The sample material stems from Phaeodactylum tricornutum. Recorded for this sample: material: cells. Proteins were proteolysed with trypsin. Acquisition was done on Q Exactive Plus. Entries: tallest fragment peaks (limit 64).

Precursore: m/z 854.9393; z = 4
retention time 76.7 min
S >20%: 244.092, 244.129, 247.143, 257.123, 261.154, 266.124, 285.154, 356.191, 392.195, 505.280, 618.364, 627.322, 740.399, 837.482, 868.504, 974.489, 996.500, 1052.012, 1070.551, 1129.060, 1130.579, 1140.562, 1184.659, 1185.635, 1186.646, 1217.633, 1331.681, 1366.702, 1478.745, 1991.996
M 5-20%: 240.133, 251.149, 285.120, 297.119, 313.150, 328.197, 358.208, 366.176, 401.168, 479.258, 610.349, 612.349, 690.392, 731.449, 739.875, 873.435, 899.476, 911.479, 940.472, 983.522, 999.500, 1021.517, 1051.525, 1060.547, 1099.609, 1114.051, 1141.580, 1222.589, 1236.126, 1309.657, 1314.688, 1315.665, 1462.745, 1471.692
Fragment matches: {"y2-NH3": 244.129, "int. IH": 251.149, "int. ANA": 257.123, "y2": 261.154, "int. HQ": 266.124, "b3": 285.154, "int. QPS": 313.150, "a4": 328.197, "b4": 356.191, "int. DHL": 366.176, "y3": 392.195, "int. PSSE": 401.168, "int. DHLI": 479.258, "y4": 505.280, "y5": 618.364, "y6": 731.449, "y12^2": 739.875, "y7": 868.504, "y22^3": 873.435, "y8": 983.522, "y17^2": 996.500, "y18-H2O^2": 1051.525, "y18-NH3^2": 1052.012, "y19^2": 1129.060, "y10": 1217.633, "y21^2": 1236.126, "y22^2": 1309.657, "y11": 1331.681, "y12": 1478.745, "y17": 1991.996}
ID: VANAGSSVLFTIHQPSSEIFNSFDHLILMNK (99%)
Explained intensity: 56%
Cleavages seen: 16 of 30
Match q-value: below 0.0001
Order not fixed by the main ion series: V1-N3, G5-L9, T11-I12, H13-Q14, P15-I19, S22-F23, N30-K31